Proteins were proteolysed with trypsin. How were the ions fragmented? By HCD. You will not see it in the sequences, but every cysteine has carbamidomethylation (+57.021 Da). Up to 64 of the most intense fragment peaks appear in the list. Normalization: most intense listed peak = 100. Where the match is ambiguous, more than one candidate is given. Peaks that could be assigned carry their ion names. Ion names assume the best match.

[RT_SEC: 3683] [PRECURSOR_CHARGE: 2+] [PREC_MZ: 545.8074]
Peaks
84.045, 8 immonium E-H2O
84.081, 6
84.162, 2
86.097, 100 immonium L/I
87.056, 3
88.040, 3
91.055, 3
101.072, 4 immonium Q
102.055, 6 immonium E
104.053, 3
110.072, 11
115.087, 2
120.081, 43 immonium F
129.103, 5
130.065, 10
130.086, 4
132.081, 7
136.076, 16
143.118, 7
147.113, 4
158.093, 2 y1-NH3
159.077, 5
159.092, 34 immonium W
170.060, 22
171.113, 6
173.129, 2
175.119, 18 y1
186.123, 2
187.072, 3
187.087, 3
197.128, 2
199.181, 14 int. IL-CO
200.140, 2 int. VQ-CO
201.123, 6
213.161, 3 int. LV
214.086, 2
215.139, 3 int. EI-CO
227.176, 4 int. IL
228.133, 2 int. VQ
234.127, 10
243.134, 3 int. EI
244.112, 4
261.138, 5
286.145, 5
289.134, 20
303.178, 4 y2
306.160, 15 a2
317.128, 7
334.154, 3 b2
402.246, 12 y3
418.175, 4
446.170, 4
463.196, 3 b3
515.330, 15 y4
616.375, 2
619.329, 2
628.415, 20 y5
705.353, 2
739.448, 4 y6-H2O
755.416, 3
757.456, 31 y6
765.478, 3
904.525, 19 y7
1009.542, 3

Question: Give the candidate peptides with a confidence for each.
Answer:
* WFEILVQR	0.99

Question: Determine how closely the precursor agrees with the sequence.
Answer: The calculated m/z comes out at 545.8058, for an error of +2.9 ppm.

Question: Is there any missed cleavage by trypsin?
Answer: None were missed.

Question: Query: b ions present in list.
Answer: b2 and b3.

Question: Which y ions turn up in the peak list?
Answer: y1, y2, y3, y4, y5, y6 and y7.